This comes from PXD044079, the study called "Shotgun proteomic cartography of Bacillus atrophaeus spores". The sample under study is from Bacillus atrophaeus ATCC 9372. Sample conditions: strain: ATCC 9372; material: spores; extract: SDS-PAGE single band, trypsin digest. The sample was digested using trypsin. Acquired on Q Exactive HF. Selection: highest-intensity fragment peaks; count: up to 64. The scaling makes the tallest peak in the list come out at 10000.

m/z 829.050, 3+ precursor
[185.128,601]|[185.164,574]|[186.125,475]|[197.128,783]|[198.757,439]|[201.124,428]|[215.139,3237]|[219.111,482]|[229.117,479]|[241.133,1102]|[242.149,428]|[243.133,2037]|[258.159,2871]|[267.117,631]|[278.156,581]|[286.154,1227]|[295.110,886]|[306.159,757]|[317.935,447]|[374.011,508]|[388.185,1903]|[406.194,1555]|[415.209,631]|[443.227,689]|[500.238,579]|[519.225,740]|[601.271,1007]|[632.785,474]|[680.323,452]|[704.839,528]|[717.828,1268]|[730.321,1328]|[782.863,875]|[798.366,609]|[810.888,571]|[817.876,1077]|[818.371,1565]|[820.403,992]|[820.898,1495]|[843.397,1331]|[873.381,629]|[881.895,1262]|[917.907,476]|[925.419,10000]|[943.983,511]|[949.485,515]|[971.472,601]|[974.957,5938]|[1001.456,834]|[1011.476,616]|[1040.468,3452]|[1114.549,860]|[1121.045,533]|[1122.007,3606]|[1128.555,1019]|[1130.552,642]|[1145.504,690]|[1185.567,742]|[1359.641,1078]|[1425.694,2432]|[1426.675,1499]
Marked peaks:
  306.159 y2 +MR
  632.785 y10++
  717.828 y12++ +GI
  817.876 y14++ +AE
  881.895 y15++ +Q
  925.419 y16++ +S
  974.957 y17++ +V
  1040.468 y18++ +M
  1122.007 y19++ +Y
  243.133 b2 +EL
  406.194 b3 +Y
  1359.641 y11-H2O
  680.323 y11-H2O++
  873.381 y15-NH3++
  388.185 b3-H2O
  519.225 b4-H2O
  215.139 a2
  185.128 int(IA)
  242.149 int(GIA)
  267.117 int(YM-CO)
  295.110 int(YM)
  818.371 y14++ iso1
Sequences that fit: {"ELYMVSQAEGIAERETNEEMR": 0.90}
PTMs: none; Elemental formula: C102H165N29O39S2; Theoretical neutral mass: 2484.1261 Da; Cleavages seen: 9 of 20; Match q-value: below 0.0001; Protein: Phosphotransferase (BATR1942_15470, A0ABN3ZG24); Position in protein: 223-243; Protein's organism: Bacillus atrophaeus